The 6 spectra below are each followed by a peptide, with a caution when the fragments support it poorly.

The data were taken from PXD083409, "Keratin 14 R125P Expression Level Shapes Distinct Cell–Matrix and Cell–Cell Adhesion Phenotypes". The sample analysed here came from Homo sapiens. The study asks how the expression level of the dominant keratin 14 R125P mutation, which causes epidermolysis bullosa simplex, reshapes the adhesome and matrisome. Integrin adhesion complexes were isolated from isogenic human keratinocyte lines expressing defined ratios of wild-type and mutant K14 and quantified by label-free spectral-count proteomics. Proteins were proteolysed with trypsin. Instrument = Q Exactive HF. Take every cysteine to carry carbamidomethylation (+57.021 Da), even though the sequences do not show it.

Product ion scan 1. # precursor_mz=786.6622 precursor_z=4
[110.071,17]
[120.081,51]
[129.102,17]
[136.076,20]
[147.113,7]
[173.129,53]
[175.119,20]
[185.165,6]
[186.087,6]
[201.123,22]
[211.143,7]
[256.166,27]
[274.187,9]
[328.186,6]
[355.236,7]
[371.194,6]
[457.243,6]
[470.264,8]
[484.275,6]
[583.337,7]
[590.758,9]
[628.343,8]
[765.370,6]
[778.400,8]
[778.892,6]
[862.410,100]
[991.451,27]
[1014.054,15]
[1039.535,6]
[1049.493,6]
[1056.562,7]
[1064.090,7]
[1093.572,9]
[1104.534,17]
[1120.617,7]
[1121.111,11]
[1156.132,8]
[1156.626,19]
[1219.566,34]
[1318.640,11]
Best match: SIFGEDALANVSIEKPIHQGPDAAVTGHIR selected as M+1 (0.25); else SIFGEDALANVSIEKPIHQ[Deamidated]GPDAAVTGHIR (0.20); else SIFGEDALAN[Deamidated]VSIEKPIHQGPDAAVTGHIR (0.05); else anything else (0.50)
Peak assignments, taking the likeliest candidate: 110.071 -> immonium H, 120.081 -> immonium F, 173.129 -> a2, 175.119 -> y1, 201.123 -> b2, 256.166 -> int. ALA, 371.194 -> int. DALA, 583.337 -> y5, 778.892 -> b15-H2O^2+, 1093.572 -> y11

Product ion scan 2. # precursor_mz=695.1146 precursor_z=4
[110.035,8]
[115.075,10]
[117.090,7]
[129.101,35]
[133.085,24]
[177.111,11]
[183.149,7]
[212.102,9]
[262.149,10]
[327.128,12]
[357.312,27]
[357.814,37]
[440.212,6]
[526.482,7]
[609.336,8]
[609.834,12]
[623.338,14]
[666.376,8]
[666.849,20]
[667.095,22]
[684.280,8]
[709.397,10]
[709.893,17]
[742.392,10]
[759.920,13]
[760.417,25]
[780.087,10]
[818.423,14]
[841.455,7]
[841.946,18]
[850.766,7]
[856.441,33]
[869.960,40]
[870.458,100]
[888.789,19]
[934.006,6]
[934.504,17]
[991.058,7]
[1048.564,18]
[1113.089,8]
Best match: LPNDLEDLKGYTSLSLFLQRPN[Deamidated]SR (0.75); else LPNDLEDLKGYTSLSLFLQ[Deamidated]RPNSR (0.25)
The doubt is over which residue is modified.
Taxon: Homo sapiens
Peak assignments, taking the likeliest candidate: 183.149 -> a2, 212.102 -> int. PN, 262.149 -> y2, 327.128 -> int. PND, 440.212 -> b4, 609.834 -> y10^2+, 623.338 -> y16^3+, 666.376 -> y11^2+, 666.849 -> y23^4+, 667.095 -> y23^4+ iso1, 684.280 -> int. PNDLED, 709.893 -> y12^2+, 742.392 -> y19^3+, 760.417 -> y13^2+, 780.087 -> y20^3+, 818.423 -> y21^3+, 841.946 -> y14^2+, 856.441 -> y22^3+, 870.458 -> y15^2+, 888.789 -> y23^3+, 934.504 -> y16^2+, 991.058 -> y17^2+, 1048.564 -> y18^2+, 1113.089 -> y19^2+

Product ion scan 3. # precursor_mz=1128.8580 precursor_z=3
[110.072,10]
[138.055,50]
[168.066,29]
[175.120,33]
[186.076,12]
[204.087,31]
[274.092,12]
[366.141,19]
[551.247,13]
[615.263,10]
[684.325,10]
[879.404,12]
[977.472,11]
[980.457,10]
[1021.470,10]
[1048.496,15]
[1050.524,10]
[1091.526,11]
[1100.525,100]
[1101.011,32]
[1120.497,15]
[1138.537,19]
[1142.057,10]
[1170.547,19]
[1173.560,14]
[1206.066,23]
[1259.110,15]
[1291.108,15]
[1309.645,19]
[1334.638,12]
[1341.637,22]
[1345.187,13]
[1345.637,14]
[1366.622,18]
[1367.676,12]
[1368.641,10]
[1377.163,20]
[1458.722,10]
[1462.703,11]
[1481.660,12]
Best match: ISSADPSGAFRM[Oxidation]LSTAYEQSAQAAQQVSDSSR and a sodium ion in place of a proton (+21.982 Da), position not fixed by the fragments (0.35); else anything else (0.65)
Peak assignments: 175.120 -> y1, 551.247 -> y5, 977.472 -> y9, 1048.496 -> y10, 1334.638 -> y13, 1462.703 -> y14

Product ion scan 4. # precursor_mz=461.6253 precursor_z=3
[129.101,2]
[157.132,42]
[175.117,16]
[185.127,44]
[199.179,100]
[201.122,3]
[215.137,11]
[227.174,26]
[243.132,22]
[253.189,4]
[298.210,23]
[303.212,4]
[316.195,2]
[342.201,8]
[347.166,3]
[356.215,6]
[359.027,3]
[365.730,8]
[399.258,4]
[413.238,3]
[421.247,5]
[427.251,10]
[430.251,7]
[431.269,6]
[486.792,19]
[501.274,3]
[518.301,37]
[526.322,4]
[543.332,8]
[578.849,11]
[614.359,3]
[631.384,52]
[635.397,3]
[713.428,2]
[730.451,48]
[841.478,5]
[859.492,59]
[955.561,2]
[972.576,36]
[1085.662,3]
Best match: LIALLEVLS[Formyl]QKK (0.75); else anything else (0.25)
Peak assignments: 199.179 -> a2, 227.174 -> b2, 298.210 -> b3, 316.195 -> y5^2+, 365.730 -> y6^2+, 421.247 -> y7-H2O^2+, 430.251 -> y7^2+, 486.792 -> y8^2+, 501.274 -> y4-NH3, 518.301 -> y4, 543.332 -> y9^2+, 578.849 -> y10^2+, 614.359 -> y5-NH3, 631.384 -> y5, 635.397 -> y11^2+, 713.428 -> y6-NH3, 730.451 -> y6, 841.478 -> y7-H2O, 859.492 -> y7, 955.561 -> y8-NH3, 972.576 -> y8, 1085.662 -> y9

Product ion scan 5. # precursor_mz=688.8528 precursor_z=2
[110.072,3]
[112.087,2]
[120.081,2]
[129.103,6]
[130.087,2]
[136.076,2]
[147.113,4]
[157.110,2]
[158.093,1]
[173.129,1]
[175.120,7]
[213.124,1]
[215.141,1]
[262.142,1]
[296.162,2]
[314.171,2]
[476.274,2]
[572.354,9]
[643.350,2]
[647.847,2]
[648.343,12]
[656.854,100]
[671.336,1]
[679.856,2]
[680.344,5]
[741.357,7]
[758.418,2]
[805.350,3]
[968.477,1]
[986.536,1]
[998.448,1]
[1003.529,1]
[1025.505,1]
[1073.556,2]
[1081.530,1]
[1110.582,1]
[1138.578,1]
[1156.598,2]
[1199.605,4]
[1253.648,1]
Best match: RM[Oxidation]SVEADINGLR (0.85); else anything else (0.15)
Explained intensity: 72%
Peak assignments: 112.087 -> immonium R-NH3, 157.110 -> y1-H2O, 158.093 -> y1-NH3, 175.120 -> y1, 572.354 -> y5, 656.854 -> parent-CH4SO^2+, 679.856 -> parent-H2O^2+, 680.344 -> parent-NH3^2+, 741.357 -> b7-CH4SO, 758.418 -> y7, 805.350 -> b7, 968.477 -> b9-CH4SO, 986.536 -> y9, 1025.505 -> b10-CH4SO, 1073.556 -> y10, 1156.598 -> y11-CH4SO

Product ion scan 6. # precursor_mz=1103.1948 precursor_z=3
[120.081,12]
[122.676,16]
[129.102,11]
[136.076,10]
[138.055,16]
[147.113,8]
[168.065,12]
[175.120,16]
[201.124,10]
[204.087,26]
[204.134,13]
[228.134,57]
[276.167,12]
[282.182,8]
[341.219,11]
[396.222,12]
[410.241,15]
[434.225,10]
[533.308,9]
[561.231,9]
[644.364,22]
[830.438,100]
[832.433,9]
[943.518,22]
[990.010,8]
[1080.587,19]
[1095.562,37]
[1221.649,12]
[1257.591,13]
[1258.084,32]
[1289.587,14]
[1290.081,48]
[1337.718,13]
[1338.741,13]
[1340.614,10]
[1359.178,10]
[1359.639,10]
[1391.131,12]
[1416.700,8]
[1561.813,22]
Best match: LNLSVTTPYNADFDGDEM[Oxidation]N[Deamidated]LHLPQSLETR (0.30); else LNLSVTTPYN[Deamidated]ADFDGDEM[Oxidation]NLHLPQSLETR (0.30); else LNLSVTTPYNADFDGDEM[Oxidation]NLHLPQSLETR selected as M+1 (0.20); else anything else (0.20)
Peak assignments, taking the likeliest candidate: 120.081 -> immonium F, 136.076 -> immonium Y, 175.120 -> y1, 201.124 -> int. LS, 228.134 -> b2, 276.167 -> y2, 341.219 -> b3, 410.241 -> b4-H2O, 561.231 -> int. PYNAD, 830.438 -> y7, 943.518 -> y8, 1080.587 -> y9, 1258.084 -> y22-CH4SO^2+, 1290.081 -> y22^2+, 1340.614 -> y23^2+, 1391.131 -> y24^2+